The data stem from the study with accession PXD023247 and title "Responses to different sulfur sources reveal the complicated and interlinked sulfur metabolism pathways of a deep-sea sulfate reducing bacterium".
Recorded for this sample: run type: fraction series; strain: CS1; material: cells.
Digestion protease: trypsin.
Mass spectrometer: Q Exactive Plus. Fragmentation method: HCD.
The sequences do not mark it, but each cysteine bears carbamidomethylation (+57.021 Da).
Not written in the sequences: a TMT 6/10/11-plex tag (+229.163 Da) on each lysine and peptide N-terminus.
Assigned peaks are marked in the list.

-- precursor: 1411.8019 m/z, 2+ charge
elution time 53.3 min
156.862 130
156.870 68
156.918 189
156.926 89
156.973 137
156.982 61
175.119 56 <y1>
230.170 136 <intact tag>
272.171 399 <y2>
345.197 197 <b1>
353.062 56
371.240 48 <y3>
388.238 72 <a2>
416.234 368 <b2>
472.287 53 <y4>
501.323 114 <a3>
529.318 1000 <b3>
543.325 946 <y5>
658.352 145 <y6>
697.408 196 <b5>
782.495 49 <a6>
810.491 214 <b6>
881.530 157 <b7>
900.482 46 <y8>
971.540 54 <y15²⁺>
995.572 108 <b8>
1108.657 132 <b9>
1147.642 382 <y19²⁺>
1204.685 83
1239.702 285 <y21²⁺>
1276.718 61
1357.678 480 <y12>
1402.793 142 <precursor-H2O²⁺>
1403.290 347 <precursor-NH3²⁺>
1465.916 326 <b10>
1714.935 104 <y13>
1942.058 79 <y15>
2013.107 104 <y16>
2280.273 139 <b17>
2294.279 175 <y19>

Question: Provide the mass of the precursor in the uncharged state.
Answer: Applying (m/z − 1.00728) × 2 yields 2821.589 Da.

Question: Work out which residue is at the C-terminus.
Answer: Residue: arginine (R).

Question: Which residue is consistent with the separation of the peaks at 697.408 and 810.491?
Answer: Gap 113.083: leucine or isoleucine (L/I), residue mass 113.084.

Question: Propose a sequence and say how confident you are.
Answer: DALPALANLKPTCVLEDATVPR (prob. 99%)